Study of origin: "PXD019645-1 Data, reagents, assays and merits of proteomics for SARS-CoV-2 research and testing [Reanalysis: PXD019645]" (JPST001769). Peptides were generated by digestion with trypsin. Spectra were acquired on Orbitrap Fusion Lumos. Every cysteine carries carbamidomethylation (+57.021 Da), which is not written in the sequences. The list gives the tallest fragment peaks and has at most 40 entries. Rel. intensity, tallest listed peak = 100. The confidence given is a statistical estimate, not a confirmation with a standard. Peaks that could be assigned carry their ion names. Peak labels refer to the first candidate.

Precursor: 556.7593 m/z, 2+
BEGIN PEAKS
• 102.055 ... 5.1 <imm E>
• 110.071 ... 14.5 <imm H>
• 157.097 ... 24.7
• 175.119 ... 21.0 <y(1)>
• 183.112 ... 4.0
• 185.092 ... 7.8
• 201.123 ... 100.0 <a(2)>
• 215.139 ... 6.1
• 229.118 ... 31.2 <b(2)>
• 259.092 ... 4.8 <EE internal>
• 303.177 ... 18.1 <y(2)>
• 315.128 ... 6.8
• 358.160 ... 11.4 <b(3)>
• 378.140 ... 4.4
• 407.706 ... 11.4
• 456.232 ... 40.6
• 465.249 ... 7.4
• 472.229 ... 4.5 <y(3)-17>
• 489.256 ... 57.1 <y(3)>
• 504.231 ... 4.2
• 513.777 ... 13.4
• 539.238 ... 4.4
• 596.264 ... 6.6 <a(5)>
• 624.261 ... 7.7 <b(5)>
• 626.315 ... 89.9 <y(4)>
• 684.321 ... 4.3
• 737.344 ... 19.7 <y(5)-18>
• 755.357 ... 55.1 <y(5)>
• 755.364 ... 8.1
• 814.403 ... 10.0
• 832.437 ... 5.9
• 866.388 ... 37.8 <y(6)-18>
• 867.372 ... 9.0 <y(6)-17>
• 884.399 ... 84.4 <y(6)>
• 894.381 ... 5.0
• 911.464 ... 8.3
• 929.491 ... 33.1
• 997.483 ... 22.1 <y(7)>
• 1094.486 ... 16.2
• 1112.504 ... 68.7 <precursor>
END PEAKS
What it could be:
* DLEEHWQR 99%
Calculated monoisotopic mass: 1111.5047 Da
Explained intensity: 75%
Cleavages seen: 7 of 7
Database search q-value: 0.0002
Precursor neutral mass: 1111.504 Da
Order not shown by the fragments: none